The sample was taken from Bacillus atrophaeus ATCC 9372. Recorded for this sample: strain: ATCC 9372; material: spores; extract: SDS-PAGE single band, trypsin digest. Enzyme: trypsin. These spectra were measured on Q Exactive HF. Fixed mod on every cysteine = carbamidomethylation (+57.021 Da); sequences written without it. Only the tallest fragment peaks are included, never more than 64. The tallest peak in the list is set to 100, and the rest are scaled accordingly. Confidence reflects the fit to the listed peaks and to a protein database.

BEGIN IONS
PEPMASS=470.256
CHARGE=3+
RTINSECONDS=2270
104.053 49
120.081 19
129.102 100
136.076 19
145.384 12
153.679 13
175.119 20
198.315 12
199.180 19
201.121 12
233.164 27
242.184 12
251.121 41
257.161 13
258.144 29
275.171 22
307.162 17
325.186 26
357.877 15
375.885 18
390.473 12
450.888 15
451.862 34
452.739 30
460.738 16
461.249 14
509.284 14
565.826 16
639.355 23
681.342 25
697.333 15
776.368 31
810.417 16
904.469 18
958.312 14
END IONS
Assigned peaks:
  275.17 y2 +QK
  776.37 y6
  904.47 y7 +K
  452.74 y7(2+)
  509.28 y8(2+) +L
  565.83 y9(2+) +I
  639.36 y10(2+) +F
  129.10 y1-18
  257.16 y2-18
  258.14 y2-17
  251.12 a2
  104.05 imm(M)
  120.08 imm(F)
Shortlist:
- MFILKDEKEQK	0.99
Modifications: none; Molecular formula: C63H105N15O19S; Monoisotopic mass: 1407.7432 Da; Intensity explained: 51%; Protein match: Transcriptional antiterminator (BglG family) protein (BATR1942_04705, A0ABN3Z7U0); Position in protein: 51-61; Organism: Bacillus atrophaeus; Order not fixed by the main ion series: D6-E9, Q10-K11